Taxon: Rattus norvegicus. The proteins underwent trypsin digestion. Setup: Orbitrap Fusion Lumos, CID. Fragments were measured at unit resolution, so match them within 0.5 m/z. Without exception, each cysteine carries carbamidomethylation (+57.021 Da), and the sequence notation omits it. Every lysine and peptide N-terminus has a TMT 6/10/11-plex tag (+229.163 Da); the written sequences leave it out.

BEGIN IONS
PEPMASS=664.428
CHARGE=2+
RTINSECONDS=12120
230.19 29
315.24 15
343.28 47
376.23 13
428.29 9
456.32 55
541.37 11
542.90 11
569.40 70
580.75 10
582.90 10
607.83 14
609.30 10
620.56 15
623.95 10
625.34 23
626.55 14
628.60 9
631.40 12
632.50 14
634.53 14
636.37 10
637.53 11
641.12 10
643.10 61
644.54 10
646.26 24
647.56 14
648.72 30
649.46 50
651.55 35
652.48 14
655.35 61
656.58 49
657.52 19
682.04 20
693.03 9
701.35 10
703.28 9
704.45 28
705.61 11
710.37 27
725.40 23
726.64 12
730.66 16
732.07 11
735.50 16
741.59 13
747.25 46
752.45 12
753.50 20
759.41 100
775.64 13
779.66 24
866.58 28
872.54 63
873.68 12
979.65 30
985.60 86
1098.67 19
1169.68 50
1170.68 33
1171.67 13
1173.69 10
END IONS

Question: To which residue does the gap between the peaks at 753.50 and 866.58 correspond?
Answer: The gap is 113.08, which matches leucine or isoleucine (L/I), residue mass 113.08.

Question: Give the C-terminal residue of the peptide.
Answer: That is arginine (R).

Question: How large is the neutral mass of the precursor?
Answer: 1326.841 Da, found by subtracting 1.00728 from the m/z and multiplying the difference by 2.

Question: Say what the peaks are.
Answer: 759.41 [y7]; 872.54 [y8]; 985.60 [y9]; 343.28 [b1]; 456.32 [b2]; 569.40 [b3]; 753.50 [b5]; 866.58 [b6]; 979.65 [b7]; 735.50 [b5-H2O]; 315.24 [a1]; 428.29 [a2]; 541.37 [a3]; 655.35 [precursor-H2O²⁺]; 873.68 [y8 iso1]

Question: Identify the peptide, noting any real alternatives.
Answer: LILPSIISSR [99%]

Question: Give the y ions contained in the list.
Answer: y7, y8 and y9.

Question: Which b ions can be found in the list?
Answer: b1, b2, b3, b5, b6 and b7.

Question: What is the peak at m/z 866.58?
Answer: For m/z 866.58, the assignment is b6: the first 6 residues (LILPSI), charge 1+.